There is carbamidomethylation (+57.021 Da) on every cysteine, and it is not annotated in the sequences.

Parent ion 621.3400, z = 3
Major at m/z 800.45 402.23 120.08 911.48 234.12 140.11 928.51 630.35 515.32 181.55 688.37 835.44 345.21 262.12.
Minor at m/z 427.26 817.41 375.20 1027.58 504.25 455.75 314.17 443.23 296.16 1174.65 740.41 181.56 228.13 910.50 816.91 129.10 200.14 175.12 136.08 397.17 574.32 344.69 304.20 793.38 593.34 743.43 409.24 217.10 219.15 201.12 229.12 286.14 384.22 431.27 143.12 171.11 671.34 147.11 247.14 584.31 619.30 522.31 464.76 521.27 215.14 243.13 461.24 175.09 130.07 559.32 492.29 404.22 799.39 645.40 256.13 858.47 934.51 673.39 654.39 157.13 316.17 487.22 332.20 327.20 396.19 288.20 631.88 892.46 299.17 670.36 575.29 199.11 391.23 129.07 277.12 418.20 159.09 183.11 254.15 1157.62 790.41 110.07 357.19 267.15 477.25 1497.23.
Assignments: {"y1": 147.11, "y3": 345.21, "y4": 402.23, "y5": 515.32, "y6": 630.35, "y7": 743.43, "y8": 800.45, "y9": 928.51, "y9++": 464.76, "y10": 1027.58, "y11": 1174.65, "b2": 262.12, "b3": 375.20, "b4": 504.25, "b5": 688.37, "b5++": 344.69, "b6": 835.44, "b7": 934.51, "y1-H2O": 129.10, "y3-H2O": 327.20, "y4-H2O": 384.22, "y9-H2O": 910.50, "y9-NH3": 911.48, "y9-H2O++": 455.75, "y11-NH3": 1157.62, "b3-H2O": 357.19, "b4-NH3": 487.22, "b5-H2O": 670.36, "b5-NH3": 671.34, "a2": 234.12, "internal GL-CO": 143.12, "internal GL": 171.11, "internal PT": 199.11, "internal VQ-CO": 200.14, "internal LD-CO": 201.12, "internal LE-CO": 215.14, "internal FV-CO": 219.15, "internal VQ": 228.13, "internal LD": 229.12, "internal LE": 243.13, "internal FV": 247.14, "internal GPT": 256.13, "internal GLD": 286.14, "internal EK[Propionyl]-H2O": 296.16, "internal QGL": 299.17, "internal K[Propionyl]F-CO": 304.20, "internal EK[Propionyl]": 314.17, "internal K[Propionyl]F": 332.20, "internal LEK[Propionyl]-H2O": 409.24, "internal LEK[Propionyl]": 427.26, "internal K[Propionyl]FV": 431.27, "internal EK[Propionyl]F-H2O": 443.23, "internal EK[Propionyl]F": 461.24, "internal K[Propionyl]FVQ": 559.32, "internal FLEK[Propionyl]": 574.32, "imm(F)": 120.08}
Proposed peptides:
1. NFLEK[Propionyl]FVQGLDIGPTK	probable, 90%
PTMs: propionylation on K5
Molecular formula: C87H136N20O25
Theoretical neutral mass: 1860.9986 Da
Intensity explained: 75%
Cleavages seen: 13 of 15
Residues whose order the peaks leave open: N1-F2, P14-T15

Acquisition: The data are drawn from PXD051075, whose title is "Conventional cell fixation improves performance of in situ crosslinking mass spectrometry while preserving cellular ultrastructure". Species in the dataset: Escherichia coli and Homo sapiens. Recorded for this sample: strain: A549; material: cells; treatment: 4% formaldehyde fixation; dose: 1 mM labeling reagent; time: 30 min labeling; medium: Ham's F-12K with 10% FBS. Proteins were subjected to digestion with trypsin. Spectra from Orbitrap Eclipse, fragmentation method HCD.